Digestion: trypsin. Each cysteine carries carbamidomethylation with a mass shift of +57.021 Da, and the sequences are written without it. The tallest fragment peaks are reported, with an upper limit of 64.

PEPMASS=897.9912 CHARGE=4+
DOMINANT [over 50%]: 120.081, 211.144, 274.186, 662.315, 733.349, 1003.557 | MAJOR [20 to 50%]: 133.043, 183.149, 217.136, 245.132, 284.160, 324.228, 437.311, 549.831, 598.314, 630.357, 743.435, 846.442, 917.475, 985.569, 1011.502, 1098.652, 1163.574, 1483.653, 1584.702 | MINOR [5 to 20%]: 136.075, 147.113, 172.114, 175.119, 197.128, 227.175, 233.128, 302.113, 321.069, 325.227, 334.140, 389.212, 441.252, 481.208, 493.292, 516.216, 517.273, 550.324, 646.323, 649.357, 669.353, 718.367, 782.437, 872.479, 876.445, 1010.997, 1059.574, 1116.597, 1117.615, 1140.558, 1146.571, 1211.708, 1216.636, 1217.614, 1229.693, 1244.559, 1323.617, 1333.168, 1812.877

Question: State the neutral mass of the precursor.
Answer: Multiplying (m/z − 1.00728) by 4 gives a neutral mass of 3587.936 Da.

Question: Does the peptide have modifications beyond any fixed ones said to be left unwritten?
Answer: No, none.

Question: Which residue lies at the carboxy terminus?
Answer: Arginine [R].

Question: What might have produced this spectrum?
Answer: MLPVLYTGLAGLLLLPLLLTCCCPYLLQDVR, 99%

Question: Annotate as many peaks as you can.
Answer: 133.043 [C(cam) immonium], 136.075 [Y immonium], 175.119 [y1], 183.149 [internal LP-CO], 197.128 [internal PV], 211.144 [internal LP], 217.136 [a2], 227.175 [internal LL], 245.132 [b2], 274.186 [y2], 321.069 [internal CC], 324.228 [internal LLP], 389.212 [y3], 437.311 [internal LLLP], 441.252 [b4], 517.273 [y4], 630.357 [y5], 662.315 [y10++], 743.435 [y6], 1003.557 [y8], 1010.997 [y16++], 1011.502 [y16++ M+1], 1059.574 [b10], 1116.597 [b11], 1146.571 [y9-NH3], 1163.574 [y9], 1211.708 [b12-H2O], 1229.693 [b12], 1323.617 [y10], 1483.653 [y11], 1584.702 [y12]

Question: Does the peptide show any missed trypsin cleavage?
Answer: It has none.